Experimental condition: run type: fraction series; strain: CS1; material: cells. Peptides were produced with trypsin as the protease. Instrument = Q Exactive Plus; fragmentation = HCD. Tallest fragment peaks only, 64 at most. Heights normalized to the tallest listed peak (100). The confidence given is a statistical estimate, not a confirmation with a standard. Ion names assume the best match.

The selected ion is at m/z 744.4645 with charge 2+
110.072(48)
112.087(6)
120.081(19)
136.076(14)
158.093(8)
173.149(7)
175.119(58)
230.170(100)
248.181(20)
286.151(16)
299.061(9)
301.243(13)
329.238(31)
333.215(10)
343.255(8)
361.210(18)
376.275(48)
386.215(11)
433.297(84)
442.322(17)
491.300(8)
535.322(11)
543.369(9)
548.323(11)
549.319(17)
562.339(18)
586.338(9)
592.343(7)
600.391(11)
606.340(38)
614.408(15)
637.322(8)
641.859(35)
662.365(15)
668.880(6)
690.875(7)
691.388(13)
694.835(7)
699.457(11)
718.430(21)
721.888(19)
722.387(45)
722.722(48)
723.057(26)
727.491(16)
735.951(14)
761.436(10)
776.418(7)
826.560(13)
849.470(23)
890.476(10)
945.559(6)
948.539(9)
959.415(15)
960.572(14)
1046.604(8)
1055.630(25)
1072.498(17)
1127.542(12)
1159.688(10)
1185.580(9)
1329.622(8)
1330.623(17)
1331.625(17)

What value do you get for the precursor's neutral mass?
1486.914 Da, where the mass equals 2 times (m/z − 1.00728).

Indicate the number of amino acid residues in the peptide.
A total of 10 residues.

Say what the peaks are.
230.170 cleaved tag, 301.243 a1, 329.238 b1, 376.275 y1, 433.297 y2, 442.322 b2, 543.369 b3, 548.323 y3, 614.408 b4, 662.365 y4, 727.491 b5, 735.951 parent-NH3 2+, 761.436 y5, 826.560 b6, 945.559 y7, 1046.604 y8, 1055.630 b8, 1159.688 y9

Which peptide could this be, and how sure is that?
1) [+229.1629]-VLTALVNDGK[+229.1629] - 99%